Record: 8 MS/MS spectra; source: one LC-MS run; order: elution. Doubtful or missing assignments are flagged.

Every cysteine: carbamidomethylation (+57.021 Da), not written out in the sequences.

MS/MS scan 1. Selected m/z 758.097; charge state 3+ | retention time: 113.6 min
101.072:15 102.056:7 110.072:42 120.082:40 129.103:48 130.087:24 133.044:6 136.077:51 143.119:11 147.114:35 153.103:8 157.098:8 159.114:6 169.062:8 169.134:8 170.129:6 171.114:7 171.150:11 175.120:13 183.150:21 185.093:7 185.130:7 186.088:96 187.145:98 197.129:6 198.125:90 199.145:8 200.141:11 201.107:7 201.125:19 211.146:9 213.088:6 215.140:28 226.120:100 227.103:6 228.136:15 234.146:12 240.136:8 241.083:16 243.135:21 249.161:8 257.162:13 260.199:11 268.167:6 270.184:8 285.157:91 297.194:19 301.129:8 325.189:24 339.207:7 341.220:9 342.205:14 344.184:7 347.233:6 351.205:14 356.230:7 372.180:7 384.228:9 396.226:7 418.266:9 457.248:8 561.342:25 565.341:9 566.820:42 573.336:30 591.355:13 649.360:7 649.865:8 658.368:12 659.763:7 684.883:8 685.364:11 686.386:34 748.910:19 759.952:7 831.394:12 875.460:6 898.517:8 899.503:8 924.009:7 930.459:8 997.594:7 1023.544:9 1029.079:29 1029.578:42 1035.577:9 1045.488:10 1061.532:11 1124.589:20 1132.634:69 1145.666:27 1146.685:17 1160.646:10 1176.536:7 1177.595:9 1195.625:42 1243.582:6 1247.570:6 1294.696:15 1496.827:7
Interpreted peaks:
- y1, 147.114
- y3, 351.205
- y5, 561.342
- y16++, 924.009
- y18++, 1029.079
- y18+++, 686.386
- b2, 215.140
- y1-H2O, 129.103
- y1-NH3, 130.087
- b2-H2O, 197.129
- a2, 187.145
- int PIG, 268.167
- int QPI, 339.207
- int QPIG, 396.226
- immonium Q, 101.072
- immonium H, 110.072
- immonium F, 120.082
- immonium Y, 136.077
- y18++ 13C, 1029.578
Sequences that fit:
- TLPISLRPSVFYHAQPIGFK via the M+1 peak	0.45

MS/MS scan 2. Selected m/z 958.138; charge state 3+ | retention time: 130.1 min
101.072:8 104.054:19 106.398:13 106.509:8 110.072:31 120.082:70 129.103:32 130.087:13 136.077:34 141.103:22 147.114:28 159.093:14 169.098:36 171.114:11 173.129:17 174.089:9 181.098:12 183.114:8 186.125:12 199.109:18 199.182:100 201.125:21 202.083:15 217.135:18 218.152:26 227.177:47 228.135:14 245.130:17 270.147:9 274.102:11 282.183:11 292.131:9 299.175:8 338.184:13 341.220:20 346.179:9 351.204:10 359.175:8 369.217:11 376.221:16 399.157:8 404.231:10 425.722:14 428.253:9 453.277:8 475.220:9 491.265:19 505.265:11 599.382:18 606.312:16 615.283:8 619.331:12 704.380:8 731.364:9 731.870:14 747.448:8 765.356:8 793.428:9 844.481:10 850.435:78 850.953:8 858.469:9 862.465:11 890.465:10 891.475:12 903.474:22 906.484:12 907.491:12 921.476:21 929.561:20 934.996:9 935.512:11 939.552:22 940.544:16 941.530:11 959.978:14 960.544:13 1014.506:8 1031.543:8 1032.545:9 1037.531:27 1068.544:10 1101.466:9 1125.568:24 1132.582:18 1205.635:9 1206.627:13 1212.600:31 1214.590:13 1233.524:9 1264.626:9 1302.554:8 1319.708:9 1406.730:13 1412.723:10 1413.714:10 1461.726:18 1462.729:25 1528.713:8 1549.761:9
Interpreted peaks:
- y1, 147.114
- y2, 218.152
- y4, 376.221
- y5, 505.265
- y6, 606.312
- y8, 850.435
- y8++, 425.722
- y9, 921.476
- y10, 1068.544
- y11, 1125.568
- y12, 1212.600
- y14, 1412.723
- b2, 227.177
- b3, 341.220
- b4, 428.253
- y1-H2O, 129.103
- y1-NH3, 130.087
- y2-NH3, 201.125
- b13-H2O, 1528.713
- b13-NH3++, 765.356
- a2, 199.182
- int AP-CO, 141.103
- int AP, 169.098
- int NS-CO, 174.089
- int NS, 202.083
- int PF-CO, 217.135
- int IN, 228.135
- int PF, 245.130
- int SGF, 292.131
- int PFT, 346.179
- int PFTE, 475.220
- immonium H, 110.072
- immonium F, 120.082
- immonium Y, 136.077
- y14 13C, 1413.714
Sequences that fit:
- LINSPDYNHEYLSISGFAPFTESAAK via the M+1 peak	0.98
Explained intensity: 52%; Cleavages seen: 14 of 25

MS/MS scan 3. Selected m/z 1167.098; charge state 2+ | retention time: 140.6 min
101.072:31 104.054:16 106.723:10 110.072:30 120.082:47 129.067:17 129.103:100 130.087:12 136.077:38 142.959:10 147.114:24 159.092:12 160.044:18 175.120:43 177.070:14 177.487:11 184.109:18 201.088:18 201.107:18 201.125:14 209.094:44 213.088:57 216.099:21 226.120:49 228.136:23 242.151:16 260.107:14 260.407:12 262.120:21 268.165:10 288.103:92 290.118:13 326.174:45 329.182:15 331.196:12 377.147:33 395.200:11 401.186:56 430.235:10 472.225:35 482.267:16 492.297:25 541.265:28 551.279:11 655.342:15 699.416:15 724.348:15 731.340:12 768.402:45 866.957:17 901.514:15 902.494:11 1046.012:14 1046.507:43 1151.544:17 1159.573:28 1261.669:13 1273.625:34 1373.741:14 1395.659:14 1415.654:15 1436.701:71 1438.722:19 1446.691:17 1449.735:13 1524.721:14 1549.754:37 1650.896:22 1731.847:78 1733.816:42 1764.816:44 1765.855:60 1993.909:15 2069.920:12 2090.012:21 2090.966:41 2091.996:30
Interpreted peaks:
- y1, 175.120
- y4, 492.297
- y6, 768.402
- y8, 1046.507
- y9, 1159.573
- y10, 1273.625
- y11, 1436.701
- y12, 1549.754
- y17, 2090.012
- b6, 655.342
- b12, 1449.735
- b2-NH3, 226.120
- b5-NH3, 551.279
- int PDI, 326.174
- int ISQ, 329.182
- int PDISQ, 541.265
- immonium Q, 101.072
- immonium F, 120.082
- immonium Y, 136.077
Sequences that fit:
- NKPDISQIYNLYDFEFVAR via the M+1 peak	0.95
Explained intensity: 31%; Cleavages seen: 11 of 18

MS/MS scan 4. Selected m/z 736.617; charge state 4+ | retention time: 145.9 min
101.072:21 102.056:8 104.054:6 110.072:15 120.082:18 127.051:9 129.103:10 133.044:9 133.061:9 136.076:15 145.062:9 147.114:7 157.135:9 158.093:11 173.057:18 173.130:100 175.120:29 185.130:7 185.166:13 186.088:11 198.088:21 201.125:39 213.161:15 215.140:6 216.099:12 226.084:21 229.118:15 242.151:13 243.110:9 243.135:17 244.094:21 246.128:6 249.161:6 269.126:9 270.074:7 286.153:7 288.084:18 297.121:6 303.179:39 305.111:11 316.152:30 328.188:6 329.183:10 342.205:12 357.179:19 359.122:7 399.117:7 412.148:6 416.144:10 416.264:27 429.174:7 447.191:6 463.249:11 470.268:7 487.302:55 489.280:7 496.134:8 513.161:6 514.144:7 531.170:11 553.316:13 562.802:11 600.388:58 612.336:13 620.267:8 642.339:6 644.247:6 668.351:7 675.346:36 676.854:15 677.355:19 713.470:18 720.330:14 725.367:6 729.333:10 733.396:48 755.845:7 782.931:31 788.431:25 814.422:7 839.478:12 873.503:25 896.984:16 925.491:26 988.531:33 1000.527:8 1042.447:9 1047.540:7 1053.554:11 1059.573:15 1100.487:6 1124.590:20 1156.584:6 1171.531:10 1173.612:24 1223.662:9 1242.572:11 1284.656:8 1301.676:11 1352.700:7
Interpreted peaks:
- y1, 175.120
- y3, 303.179
- y4, 416.264
- y5, 487.302
- y6, 600.388
- y7, 713.470
- y8, 873.503
- y9, 988.531
- y10, 1059.573
- y11, 1173.612
- y12, 1301.676
- b2, 201.125
- b3, 316.152
- b4, 447.191
- b11, 1100.487
- b12, 1171.531
- b13, 1242.572
- b15++, 729.333
- y1-NH3, 158.093
- y3-NH3, 286.153
- y11-NH3, 1156.584
- y12-NH3, 1284.656
- y12-H2O++, 642.339
- b15-H2O++, 720.330
- b16-H2O++, 755.845
- a2, 173.130
- int GS-H2O, 127.051
- int GS, 145.062
- int AI-CO, 157.135
- int AI, 185.130
- int AN, 186.088
- int NT-H2O, 198.088
- int NT, 216.099
- int LD, 229.118
- int IQ, 242.151
- int QN, 243.110
- int QNAD, 429.174
- immonium Q, 101.072
- immonium M, 104.054
- immonium H, 110.072
- immonium C(cam), 133.044
Sequences that fit:
- SLDMLGMHGSAAANTAIQNADCIIALGAR via the M+1 peak	0.99
Explained intensity: 51%; Cleavages seen: 18 of 28

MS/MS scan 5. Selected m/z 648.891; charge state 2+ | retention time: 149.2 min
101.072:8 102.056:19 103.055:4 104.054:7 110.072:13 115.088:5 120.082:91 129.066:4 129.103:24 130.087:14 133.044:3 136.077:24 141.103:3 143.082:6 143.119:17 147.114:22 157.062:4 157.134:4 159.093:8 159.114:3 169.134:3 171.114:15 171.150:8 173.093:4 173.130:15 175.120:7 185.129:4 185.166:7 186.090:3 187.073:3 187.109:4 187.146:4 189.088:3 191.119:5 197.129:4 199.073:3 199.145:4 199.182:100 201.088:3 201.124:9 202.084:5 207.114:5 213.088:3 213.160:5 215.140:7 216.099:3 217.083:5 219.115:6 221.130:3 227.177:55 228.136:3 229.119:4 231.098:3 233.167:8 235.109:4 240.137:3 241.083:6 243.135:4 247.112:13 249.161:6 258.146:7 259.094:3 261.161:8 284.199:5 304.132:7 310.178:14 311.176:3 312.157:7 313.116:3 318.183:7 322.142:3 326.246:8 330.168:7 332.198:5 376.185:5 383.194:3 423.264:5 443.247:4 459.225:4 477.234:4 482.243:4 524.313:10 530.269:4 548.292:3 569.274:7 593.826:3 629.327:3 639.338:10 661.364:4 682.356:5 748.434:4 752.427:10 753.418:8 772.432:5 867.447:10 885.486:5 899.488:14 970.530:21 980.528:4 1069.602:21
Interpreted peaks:
- y1, 147.114
- y2, 310.178
- y3, 423.264
- y4, 524.313
- y5, 639.338
- y6, 752.427
- y7, 899.488
- y8, 970.530
- y9, 1069.602
- b2, 227.177
- b3, 326.246
- y1-H2O, 129.103
- y1-NH3, 130.087
- a2, 199.182
- int VA-CO, 143.119
- int VA, 171.114
- int IV-CO, 185.166
- int TL-CO, 187.146
- int DT-CO, 189.088
- int AF-CO, 191.119
- int TL-H2O, 197.129
- int DT-H2O, 199.073
- int LD-CO, 201.124
- int IV, 213.160
- int TL, 215.140
- int DT, 217.083
- int AF, 219.115
- int LD, 229.119
- int FL-CO, 233.167
- int FL, 261.161
- int IVA, 284.199
- int LDT-H2O, 312.157
- int VAF, 318.183
- int LDT, 330.168
- int AFL, 332.198
- int FLDT, 477.234
- immonium F, 120.082
- immonium Y, 136.077
Sequences that fit:
- LIVAFLDTLYK via the M+1 peak	0.99
Explained intensity: 65%; Cleavages seen: 9 of 10

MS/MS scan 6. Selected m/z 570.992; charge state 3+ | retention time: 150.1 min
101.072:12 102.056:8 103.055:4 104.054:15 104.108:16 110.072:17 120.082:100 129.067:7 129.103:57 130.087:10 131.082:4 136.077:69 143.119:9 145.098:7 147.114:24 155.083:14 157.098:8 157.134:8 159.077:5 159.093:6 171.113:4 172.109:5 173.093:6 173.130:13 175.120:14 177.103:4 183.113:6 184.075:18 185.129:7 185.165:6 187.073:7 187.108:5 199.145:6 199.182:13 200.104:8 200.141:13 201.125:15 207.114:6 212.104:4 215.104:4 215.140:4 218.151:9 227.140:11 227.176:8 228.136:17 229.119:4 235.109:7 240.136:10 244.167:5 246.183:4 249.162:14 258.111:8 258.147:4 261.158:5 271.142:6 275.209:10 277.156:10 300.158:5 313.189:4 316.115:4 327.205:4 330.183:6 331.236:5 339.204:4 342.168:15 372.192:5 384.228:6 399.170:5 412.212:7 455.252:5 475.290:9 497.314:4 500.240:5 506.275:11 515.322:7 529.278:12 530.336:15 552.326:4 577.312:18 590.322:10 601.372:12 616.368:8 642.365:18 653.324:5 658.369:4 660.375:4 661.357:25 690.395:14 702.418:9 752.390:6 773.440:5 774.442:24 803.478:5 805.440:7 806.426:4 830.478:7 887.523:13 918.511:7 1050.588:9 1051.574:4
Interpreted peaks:
- y1, 147.114
- y2, 275.209
- y4, 475.290
- y5, 590.322
- y6, 661.357
- y7, 774.442
- y8, 887.523
- y9, 1050.588
- b2, 200.104
- b6, 660.375
- y1-H2O, 129.103
- y1-NH3, 130.087
- b5-H2O, 529.278
- b6-H2O, 642.365
- b8-H2O, 918.511
- a1, 101.072
- a2, 172.109
- int ADA, 258.111
- int IAD, 300.158
- int DAE, 316.115
- immonium E, 102.056
- immonium F, 120.082
- immonium Y, 136.077
Sequences that fit:
- QAFSLLYLIADAEKK via the M+1 peak	0.99
Explained intensity: 43%; Cleavages seen: 9 of 14

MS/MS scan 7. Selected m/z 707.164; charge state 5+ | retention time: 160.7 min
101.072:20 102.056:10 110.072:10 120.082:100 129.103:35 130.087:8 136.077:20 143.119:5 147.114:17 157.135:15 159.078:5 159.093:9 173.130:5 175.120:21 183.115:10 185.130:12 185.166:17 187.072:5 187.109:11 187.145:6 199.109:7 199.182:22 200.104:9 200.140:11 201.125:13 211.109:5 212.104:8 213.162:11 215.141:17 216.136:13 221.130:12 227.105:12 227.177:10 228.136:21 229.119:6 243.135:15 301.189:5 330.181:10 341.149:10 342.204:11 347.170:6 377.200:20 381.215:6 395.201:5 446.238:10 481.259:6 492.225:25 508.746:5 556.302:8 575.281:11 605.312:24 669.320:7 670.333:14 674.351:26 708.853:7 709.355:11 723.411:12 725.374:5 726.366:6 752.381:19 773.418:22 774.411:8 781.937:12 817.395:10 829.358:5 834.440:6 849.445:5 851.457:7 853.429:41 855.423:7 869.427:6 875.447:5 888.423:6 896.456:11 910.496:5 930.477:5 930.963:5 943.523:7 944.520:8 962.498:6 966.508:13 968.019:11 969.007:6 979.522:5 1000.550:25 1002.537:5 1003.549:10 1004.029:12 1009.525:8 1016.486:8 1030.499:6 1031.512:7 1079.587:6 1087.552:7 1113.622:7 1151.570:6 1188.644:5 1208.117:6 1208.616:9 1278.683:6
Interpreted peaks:
- y1, 175.120
- y3, 377.200
- y4, 492.225
- y5, 605.312
- y6, 752.381
- y7, 853.429
- y8, 966.508
- y9, 1079.587
- y10, 1208.616
- y16++, 930.477
- y18++, 1030.499
- y20++, 1151.570
- y21++, 1208.117
- b2, 216.136
- b3, 330.181
- b7, 817.395
- b8, 888.423
- b9, 1016.486
- b9++, 508.746
- b23+++, 855.423
- b2-NH3, 199.109
- b12-H2O++, 670.333
- b17-H2O++, 930.963
- int NPE, 341.149
- int VIE, 342.204
- int FAQ, 347.170
- immonium Q, 101.072
- immonium E, 102.056
- immonium H, 110.072
- immonium F, 120.082
Sequences that fit:
- SKNPENFAQVIEIAEHAGKEEELITFLDMAR via the M+2 peak	0.99
Explained intensity: 39%; Cleavages seen: 18 of 30

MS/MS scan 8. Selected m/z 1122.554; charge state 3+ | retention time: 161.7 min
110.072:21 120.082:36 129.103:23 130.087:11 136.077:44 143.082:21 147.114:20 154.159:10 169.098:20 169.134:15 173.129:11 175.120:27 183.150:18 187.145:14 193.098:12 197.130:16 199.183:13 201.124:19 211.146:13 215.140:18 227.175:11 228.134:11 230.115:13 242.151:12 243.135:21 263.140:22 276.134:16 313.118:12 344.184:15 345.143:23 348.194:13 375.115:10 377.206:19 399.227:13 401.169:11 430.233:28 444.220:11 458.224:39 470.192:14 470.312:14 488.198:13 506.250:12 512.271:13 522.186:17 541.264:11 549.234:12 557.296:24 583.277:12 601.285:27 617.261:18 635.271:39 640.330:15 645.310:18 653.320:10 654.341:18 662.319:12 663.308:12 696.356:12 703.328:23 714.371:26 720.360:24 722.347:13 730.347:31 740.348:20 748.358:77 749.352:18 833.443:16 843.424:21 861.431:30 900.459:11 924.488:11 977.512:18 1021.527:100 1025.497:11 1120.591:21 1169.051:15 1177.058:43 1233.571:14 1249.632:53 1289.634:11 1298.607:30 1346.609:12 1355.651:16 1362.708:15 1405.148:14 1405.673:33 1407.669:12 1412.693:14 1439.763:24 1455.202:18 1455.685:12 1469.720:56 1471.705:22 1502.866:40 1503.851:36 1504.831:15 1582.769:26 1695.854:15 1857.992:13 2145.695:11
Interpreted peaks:
- y1, 147.114
- y3, 377.206
- y4, 506.250
- y5, 653.320
- y6, 740.348
- y8, 924.488
- y9, 1021.527
- y10, 1120.591
- y11, 1249.632
- y12, 1362.708
- y21++, 1177.058
- y22++, 1233.571
- b2, 143.082
- b3, 230.115
- b4, 345.143
- b5, 458.224
- b6, 557.296
- b9, 900.459
- y1-H2O, 129.103
- y1-NH3, 130.087
- y6-H2O, 722.347
- b7-H2O, 640.330
- a5, 430.233
- int TIE, 344.184
- int LSF, 348.194
- immonium F, 120.082
- immonium Y, 136.077
Sequences that fit:
- AASDLVTIELPASSYEGYNLEVPALSFETEK with a sodium ion in place of a proton (+21.982 Da); the site is not settled	0.90

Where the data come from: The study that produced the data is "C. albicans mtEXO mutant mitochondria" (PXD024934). Biological source: Candida albicans. Sample details: material: isolated mitochondria; extract: FASP trypsin digest. Proteins were subjected to digestion with trypsin. Data were collected with HCD fragmentation on LTQ Orbitrap Elite.